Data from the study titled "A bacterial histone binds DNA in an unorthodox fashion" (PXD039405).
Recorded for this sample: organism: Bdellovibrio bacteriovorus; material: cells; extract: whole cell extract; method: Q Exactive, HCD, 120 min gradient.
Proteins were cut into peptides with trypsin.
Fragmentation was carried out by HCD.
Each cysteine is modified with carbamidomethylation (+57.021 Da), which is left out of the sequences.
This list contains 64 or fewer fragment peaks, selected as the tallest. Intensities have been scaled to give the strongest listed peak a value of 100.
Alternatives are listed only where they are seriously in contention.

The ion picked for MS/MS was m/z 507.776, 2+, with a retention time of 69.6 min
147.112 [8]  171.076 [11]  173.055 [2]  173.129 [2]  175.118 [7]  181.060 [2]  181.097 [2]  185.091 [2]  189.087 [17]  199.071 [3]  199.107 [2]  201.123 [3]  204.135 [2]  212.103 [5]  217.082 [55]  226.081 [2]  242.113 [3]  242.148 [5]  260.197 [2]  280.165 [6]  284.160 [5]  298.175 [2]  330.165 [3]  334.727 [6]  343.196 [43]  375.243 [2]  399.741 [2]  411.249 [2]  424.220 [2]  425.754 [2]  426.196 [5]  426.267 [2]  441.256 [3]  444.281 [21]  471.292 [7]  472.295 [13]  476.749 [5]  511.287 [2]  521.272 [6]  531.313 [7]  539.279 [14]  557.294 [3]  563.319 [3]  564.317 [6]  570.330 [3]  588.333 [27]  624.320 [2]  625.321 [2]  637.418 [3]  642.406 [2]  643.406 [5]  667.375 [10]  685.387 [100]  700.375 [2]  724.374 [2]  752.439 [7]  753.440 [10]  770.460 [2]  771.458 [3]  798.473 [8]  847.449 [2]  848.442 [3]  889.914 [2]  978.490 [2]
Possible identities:
1. TDLPGSPSLK 99%
Explained intensity: 69% | Cleavages seen: 7 of 9 | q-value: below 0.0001 | Neutral mass: 1013.537 Da | Residues the ladder does not order: T1-D2, P7-S8
Peak labels:
  147.112 y(1)
  260.197 y(2)
  444.281 y(4)
  531.313 y(5)
  588.333 y(6)
  685.387 y(7)
  343.196 y(7)(2+)
  798.473 y(8)
  399.741 y(8)(2+)
  217.082 b(2)
  330.165 b(3)
  426.267 y(4)-H2O
  570.330 y(6)-H2O
  667.375 y(7)-H2O
  199.071 b(2)-H2O
  189.087 a(2)
  173.129 int(SL-CO)
  185.091 int(SP)
  201.123 int(SL)
  242.113 int(PGS)
  280.165 int(PSL-H2O)
  298.175 int(PSL)
  426.196 int(PGSPS)
  539.279 int(PGSPSL)